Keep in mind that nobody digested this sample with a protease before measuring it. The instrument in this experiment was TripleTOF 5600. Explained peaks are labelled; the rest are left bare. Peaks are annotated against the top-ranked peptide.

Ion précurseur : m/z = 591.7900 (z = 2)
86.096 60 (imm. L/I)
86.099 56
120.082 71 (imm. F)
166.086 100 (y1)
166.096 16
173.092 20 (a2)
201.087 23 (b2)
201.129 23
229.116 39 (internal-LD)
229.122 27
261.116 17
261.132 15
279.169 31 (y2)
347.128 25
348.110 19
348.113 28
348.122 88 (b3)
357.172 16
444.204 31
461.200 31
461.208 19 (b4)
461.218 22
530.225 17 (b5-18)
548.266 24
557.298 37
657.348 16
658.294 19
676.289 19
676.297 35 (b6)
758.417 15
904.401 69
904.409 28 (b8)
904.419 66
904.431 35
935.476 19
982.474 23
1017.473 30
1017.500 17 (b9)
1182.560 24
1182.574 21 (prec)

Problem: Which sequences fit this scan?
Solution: AEM(+15.99)LSQLDLF - 0.99

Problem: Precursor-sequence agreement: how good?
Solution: The calculated value is m/z 591.7892, and the resulting error is +1.4 ppm.

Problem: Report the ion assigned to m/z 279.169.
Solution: The identity of the m/z 279.169 peak is y2: the last 2 residues (LF), charge 1+.

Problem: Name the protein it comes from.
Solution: Immunoglobulin-binding protein 1 (IGBP1, P78318), residues 53 to 62.

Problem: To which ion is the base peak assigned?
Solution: The ion y1 gives the peak at m/z 166.086; it corresponds to the last residue (F), charge 1+.